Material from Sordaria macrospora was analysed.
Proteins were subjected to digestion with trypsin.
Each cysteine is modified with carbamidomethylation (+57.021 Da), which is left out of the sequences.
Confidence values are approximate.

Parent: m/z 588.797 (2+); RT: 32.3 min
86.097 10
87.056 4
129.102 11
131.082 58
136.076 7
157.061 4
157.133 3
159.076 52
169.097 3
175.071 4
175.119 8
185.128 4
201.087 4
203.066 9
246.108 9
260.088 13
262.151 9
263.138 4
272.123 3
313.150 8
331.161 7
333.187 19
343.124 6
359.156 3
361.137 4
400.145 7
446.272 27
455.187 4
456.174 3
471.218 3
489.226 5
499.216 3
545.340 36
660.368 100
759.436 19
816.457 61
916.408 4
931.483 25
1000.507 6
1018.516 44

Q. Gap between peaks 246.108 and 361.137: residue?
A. The gap is 115.029, which matches aspartate (D), residue mass 115.027.

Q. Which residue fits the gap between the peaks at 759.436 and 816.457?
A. That is a gap of 57.021, so it matches glycine (G) (residue mass 57.021).

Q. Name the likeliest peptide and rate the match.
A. SASDGVDVLASR 0.99

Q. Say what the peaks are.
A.
* 660.368 = y6
* 816.457 = y8
* 131.082 = a2
* 159.076 = b2
* 1018.516 = y10
* 545.340 = y5
* 446.272 = y4
* 931.483 = y9
* 333.187 = y3
* 759.436 = y7
* 260.088 = int SDG
* 86.097 = L/I immonium
* 203.066 = int SD
* 246.108 = b3
* 262.151 = y2
* 175.119 = y1
* 400.145 = b5-H2O
* 1000.507 = y10-H2O
* 343.124 = b4-H2O
* 185.128 = int LA
* 175.071 = int SD-CO
* 361.137 = b4
* 499.216 = b6-H2O
* 157.133 = int LA-CO
* 272.123 = int DGV
* 359.156 = int SDGV

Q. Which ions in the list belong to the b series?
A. b2, b3 and b4.